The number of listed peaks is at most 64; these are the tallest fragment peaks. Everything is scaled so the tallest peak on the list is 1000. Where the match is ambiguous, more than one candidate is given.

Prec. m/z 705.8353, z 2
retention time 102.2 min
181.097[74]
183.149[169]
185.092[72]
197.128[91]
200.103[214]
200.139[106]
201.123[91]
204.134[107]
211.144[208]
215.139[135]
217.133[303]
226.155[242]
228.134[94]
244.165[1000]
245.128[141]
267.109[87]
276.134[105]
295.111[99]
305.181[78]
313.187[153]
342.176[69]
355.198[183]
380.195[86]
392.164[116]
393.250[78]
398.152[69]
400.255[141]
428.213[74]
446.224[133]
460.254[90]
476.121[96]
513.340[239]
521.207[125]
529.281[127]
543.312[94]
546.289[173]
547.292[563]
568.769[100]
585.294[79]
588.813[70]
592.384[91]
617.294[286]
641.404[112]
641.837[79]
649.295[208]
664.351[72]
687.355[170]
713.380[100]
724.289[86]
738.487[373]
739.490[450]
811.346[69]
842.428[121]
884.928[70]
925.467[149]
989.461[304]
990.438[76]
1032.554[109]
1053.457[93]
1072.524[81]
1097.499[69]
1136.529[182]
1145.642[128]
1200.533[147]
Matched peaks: y2 244.165 | y9-CH4SO 989.461 | y11-CH4SO(2+) 617.294 | y2-H2O 226.155 | y11(2+) 649.295 | b2 211.144 | y3-H2O 355.198 | y10-CH4SO 1136.529 | a2 183.149 | y10 1200.533 | PFM(ox)E internal 521.207 | y8-CH4SO 842.428 | PFM(ox) internal 392.164 | y7-CH4SO 713.380 | y5 543.312 | y9 1053.457
Hits:
* LPFM(ox)ESM(ox)GLEPK | 0.90
Mods: oxidation on M4 and oxidation on M7; Calculated monoisotopic mass: 1409.6571 Da; Species: Chlorobaculum tepidum; Measured neutral mass: 1409.656 Da

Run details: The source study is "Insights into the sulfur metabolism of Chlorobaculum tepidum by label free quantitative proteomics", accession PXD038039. Sample: Chlorobaculum tepidum TLS. Recorded for this sample: material: whole cell lysate; time: 20 hours post incubation. Proteolysis: trypsin. Fragmentation used: HCD.